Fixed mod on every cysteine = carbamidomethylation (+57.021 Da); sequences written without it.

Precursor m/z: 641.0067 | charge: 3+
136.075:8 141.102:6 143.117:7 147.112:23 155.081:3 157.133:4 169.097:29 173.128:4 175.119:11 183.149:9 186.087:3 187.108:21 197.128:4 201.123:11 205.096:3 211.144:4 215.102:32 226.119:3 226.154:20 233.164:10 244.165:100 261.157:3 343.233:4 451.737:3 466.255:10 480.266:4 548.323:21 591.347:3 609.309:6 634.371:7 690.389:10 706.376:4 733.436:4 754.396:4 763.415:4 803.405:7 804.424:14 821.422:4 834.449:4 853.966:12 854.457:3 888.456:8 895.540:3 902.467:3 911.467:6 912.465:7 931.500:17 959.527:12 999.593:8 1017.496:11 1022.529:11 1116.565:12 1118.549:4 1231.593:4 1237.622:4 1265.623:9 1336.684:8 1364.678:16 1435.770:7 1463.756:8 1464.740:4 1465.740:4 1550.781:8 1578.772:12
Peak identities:
* 147.112 = y1
* 244.165 = y2
* 343.233 = y3
* 591.347 = y5
* 706.376 = y6
* 804.424 = y14++
* 911.467 = y16++
* 215.102 = b2
* 888.456 = b8
* 1116.565 = b10
* 1578.772 = b14
* 226.154 = y2-H2O
* 902.467 = y16-H2O++
* 187.108 = a2
* 1550.781 = a14
* 173.128 = int(VT-CO)
* 197.128 = int(VP)
* 201.123 = int(VT)
* 136.075 = imm. Y
Best candidate: VDVTGRPYVEVDTFVPK
Posterior probability: 0.98
Modified residues: none | Elemental formula: C88H137N21O27 | Theoretical neutral mass: 1919.9993 Da | Share of listed intensity explained: 47% | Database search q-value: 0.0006 | Species: Phaeocystis antarctica | Residues whose order the peaks leave open: T4-Y8, V9-E10, T13-F14

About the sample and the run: Species of origin: Phaeocystis antarctica. Enzymatic digestion was performed using trypsin. Instrument for these spectra: Q Exactive.